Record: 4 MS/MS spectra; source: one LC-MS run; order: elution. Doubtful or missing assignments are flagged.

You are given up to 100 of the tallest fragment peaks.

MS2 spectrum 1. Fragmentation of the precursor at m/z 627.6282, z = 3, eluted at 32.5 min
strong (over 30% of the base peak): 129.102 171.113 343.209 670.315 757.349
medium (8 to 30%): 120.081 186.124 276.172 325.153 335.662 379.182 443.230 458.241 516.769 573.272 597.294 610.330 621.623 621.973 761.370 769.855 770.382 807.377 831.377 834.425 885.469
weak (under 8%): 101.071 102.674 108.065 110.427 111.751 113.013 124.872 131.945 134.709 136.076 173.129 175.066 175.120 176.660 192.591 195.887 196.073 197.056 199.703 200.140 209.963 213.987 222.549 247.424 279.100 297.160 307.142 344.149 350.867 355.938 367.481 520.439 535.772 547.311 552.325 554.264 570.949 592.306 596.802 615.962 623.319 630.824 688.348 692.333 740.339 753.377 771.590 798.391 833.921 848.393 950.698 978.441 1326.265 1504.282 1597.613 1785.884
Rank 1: (carb)-NGKYDLDFKSPDDPAR (confidence 99%)
Chemical formula: C81H121N23O29 | Cleavages seen: 11 of 15 | Residues whose order the peaks leave open: N1-G2, K3-Y4, L6-D7, P14-A15
Annotation:
mz,ion
175.120,y1
343.209,y3
458.241,y4
573.272,y5
670.315,y6
335.662,y6++
757.349,y7
379.182,y7++
885.469,y8
443.230,y8++
516.769,y9++
630.824,y11++
688.348,y12++
833.921,y14++
769.855,b13++
740.339,y7-NH3
761.370,y13-NH3++
831.377,b7-H2O
978.441,b8-H2O
554.264,b9-NH3++
597.294,b10-H2O++
621.623,precursor-H2O+++
621.973,precursor-NH3+++
276.172,internal FK
279.100,internal YD
344.149,internal DLD
120.081,Imm-F
136.076,Imm-Y

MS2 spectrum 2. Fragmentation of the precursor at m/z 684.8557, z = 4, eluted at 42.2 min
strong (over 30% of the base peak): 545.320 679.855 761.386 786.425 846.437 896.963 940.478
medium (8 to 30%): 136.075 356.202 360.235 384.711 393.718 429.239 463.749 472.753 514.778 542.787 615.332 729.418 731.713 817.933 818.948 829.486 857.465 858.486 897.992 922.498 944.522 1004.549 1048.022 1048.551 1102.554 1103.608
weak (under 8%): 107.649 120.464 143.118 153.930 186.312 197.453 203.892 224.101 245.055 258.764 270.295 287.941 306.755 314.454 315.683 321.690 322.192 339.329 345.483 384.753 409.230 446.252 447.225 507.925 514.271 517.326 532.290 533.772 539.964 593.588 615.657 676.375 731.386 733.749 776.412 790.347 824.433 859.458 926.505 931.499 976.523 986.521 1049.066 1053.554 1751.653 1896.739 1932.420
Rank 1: FRAAVPSGASTGIYEALELRDGDKGR (confidence 99%)
Chemical formula: C118H190N36O39 | Cleavages seen: 14 of 25 | Residues whose order the peaks leave open: F1-A4, T11-G12, A16-L17, E18-D21, G22-D23, K24-R26
Annotation:
mz,ion
360.235,y3
532.290,y5
615.332,y11++
679.855,y12++
761.386,y13++
507.925,y13+++
817.933,y14++
896.963,y16++
940.478,y17++
1048.022,y20++
446.252,b4
545.320,b5
321.690,b6++
729.418,b7
786.425,b8
393.718,b8++
857.465,b9
429.239,b9++
472.753,b10++
1102.554,b12
846.437,b17++
514.271,y5-H2O
356.202,b7-H2O++
384.711,b8-H2O++
463.749,b10-H2O++
542.787,b12-H2O++
517.326,a5
136.075,Imm-Y

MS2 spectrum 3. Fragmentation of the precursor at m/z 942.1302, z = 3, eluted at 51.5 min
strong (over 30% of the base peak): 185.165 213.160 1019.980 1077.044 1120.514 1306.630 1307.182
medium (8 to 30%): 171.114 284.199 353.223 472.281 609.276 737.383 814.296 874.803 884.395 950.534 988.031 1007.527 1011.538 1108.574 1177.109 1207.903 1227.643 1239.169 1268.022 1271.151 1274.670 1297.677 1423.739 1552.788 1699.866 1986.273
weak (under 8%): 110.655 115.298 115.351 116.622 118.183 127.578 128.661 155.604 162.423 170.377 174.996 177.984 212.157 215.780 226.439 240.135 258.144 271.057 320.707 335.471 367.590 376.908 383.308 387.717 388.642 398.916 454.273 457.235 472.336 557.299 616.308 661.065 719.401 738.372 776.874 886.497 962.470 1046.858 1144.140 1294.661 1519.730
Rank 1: IVASTLSNPELFEEWTGNVKTM(ox)ADR (confidence 90%)
Chemical formula: C123H194N32O42S | Cleavages seen: 7 of 24 | Residues whose order the peaks leave open: I1-V2, S4-T5, S7-N8, P9-F12, E13-K20, T21-R25
Annotation:
mz,ion
609.276,y5
776.874,y13++
1019.980,y17++
1120.514,y19++
1306.630,y23++
213.160,b2
284.199,b3
472.281,b5
1108.574,b20++
962.470,y16-H2O++
353.223,b4-H2O
454.273,b5-H2O
1699.866,b15-NH3
185.165,a2

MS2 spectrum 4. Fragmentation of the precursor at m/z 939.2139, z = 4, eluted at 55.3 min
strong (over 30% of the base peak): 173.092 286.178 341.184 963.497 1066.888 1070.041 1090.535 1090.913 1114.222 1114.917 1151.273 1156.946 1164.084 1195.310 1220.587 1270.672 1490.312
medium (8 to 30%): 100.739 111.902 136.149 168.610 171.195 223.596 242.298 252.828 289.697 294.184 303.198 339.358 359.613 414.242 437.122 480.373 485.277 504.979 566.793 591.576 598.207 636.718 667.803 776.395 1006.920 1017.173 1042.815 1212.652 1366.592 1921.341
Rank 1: TAIQAAGYPDKVVIGMDVAASEFYRN(deam)GKYDLDFK (confidence 60%); or anything else (confidence 40%)
Annotation:
mz,ion
294.184,y2
1220.587,y21++
1090.535,y29+++
1114.222,y30+++
173.092,b2
286.178,b3
414.242,b4
485.277,b5
776.395,b8
341.184,internal PDK

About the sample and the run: organism=Homo sapiens. Peptides were produced with trypsin as the protease. Fragmented by HCD.